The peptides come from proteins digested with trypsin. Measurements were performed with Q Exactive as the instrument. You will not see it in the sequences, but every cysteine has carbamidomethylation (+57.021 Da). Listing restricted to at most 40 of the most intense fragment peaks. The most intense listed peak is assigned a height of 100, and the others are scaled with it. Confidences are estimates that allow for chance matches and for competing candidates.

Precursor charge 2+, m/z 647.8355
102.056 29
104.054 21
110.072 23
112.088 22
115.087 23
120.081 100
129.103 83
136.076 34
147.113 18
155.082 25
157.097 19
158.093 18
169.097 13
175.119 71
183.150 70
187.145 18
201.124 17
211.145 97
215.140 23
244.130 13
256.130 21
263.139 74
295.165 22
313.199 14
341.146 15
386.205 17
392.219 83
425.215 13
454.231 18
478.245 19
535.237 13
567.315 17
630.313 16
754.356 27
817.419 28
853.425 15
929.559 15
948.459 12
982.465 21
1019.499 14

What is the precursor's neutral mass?
The expression (m/z − 1.00728) × 2 evaluates to 1293.656 Da.

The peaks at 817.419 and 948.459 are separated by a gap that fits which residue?
The match is methionine (M): gap 131.040, residue mass 131.040.

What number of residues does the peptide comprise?
11 residues in total.

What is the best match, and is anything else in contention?
1. GVREVFEMATR (secure, 99%)

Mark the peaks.
175.12 -> y1+ | 478.25 -> y4+ | 754.36 -> y6+ | 853.43 -> y7+ | 982.47 -> y8+ | 157.10 -> b2+ | 313.20 -> b3+ | 817.42 -> b7+ | 948.46 -> b8+ | 1019.50 -> b9+ | 158.09 -> y1-NH3+ | 425.22 -> b4-NH3+ | 129.10 -> a2+ | 102.06 -> imm E | 104.05 -> imm M | 112.09 -> imm R-NH3 | 120.08 -> imm F

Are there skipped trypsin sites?
1, located after R3.

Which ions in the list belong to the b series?
b2, b3, b7, b8 and b9.

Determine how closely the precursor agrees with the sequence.
Calculated m/z 647.8323 implies an error of +5.0 ppm.